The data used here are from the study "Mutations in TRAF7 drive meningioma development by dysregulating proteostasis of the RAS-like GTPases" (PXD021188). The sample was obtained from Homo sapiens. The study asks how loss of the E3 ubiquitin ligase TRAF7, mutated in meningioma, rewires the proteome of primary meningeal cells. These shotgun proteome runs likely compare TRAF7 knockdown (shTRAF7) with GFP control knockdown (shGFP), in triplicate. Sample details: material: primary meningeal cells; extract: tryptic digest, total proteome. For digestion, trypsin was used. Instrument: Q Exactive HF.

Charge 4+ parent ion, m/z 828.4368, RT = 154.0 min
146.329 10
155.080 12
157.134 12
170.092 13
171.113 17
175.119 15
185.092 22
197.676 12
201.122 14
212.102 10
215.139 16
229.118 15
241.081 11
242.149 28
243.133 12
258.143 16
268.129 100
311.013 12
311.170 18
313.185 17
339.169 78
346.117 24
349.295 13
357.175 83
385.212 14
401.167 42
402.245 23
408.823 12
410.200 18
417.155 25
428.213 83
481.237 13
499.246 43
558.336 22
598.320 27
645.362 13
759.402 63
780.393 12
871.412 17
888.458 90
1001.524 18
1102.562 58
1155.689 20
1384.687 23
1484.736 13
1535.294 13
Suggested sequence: [Acetyl]-AATAAAVVAEEDTELRDLLVQTLENSGVLNR [probable, 90%]
Modifications: acetylation on the N-terminus
Precursor mass error: +3.9 ppm
Matched intensity: 72%
Species: Homo sapiens
Residues whose order the peaks leave open: A1-A2, T3-A4, V8-L15, R16-T22, G27-V28, L29-N30
Fragment matches:
* 171.113 = internal-AV
* 175.119 = y(1)
* 185.092 = b(2)
* 201.122 = internal-DL-CO
* 215.139 = internal-TL
* 229.118 = internal-DL
* 242.149 = internal-AAV
* 243.133 = internal-EL
* 258.143 = a(3)
* 268.129 = b(3)-H2O
* 313.185 = internal-AAAV
* 339.169 = b(4)-H2O
* 357.175 = b(4)
* 385.212 = y(3)-NH3
* 402.245 = y(3)
* 410.200 = b(5)-H2O
* 428.213 = b(5)
* 481.237 = b(6)-H2O
* 499.246 = b(6)
* 558.336 = y(5)
* 598.320 = b(7)
* 645.362 = y(6)
* 759.402 = y(7)
* 871.412 = y(8)-NH3
* 888.458 = y(8)
* 1001.524 = y(9)
* 1484.736 = b(15)